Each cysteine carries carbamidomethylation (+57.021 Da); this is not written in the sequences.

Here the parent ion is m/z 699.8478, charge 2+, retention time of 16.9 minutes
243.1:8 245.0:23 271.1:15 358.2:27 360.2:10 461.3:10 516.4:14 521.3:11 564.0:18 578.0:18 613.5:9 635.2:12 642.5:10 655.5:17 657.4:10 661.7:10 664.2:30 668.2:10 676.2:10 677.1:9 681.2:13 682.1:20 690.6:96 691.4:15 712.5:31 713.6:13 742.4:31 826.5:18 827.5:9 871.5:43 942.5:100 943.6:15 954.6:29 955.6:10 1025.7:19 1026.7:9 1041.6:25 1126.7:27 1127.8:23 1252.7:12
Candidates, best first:
- DELVAESGHTNVK | confident
Elemental formula: C58H95N17O23; Calculated mass: 1397.6787 Da; Mass error: +1.7 ppm; Share of listed intensity explained: 55%; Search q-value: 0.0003; From protein: Quinolinate synthase (nadA, Q9KWZ1); Position in protein: 210-222; Organism: Bacillus subtilis; Neutral mass: 1397.681 Da
Labelled peaks: y3 +NVK = 360.2, y4 +T = 461.3, y6 +GH = 655.5, y7 +S = 742.4, y8 +E = 871.5, y9 +A = 942.5, y10 +V = 1041.6, y10²⁺ = 521.3, y11²⁺ +L = 578.0, y12²⁺ +E = 642.5, b2 +DE = 245.0, b3 +L = 358.2, b6 +VAE = 657.4, b12 = 1252.7, parent-H2O²⁺ = 690.6, y9 13C = 943.6

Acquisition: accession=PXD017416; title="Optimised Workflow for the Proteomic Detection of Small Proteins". Taxonomy: Bacillus subtilis subsp. subtilis str. 168. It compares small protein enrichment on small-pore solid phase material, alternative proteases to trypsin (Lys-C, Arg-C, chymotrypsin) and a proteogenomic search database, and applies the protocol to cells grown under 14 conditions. Digestion enzyme: trypsin. How were the ions fragmented? By CID. Fragments were measured at unit resolution, so match them within 0.5 m/z.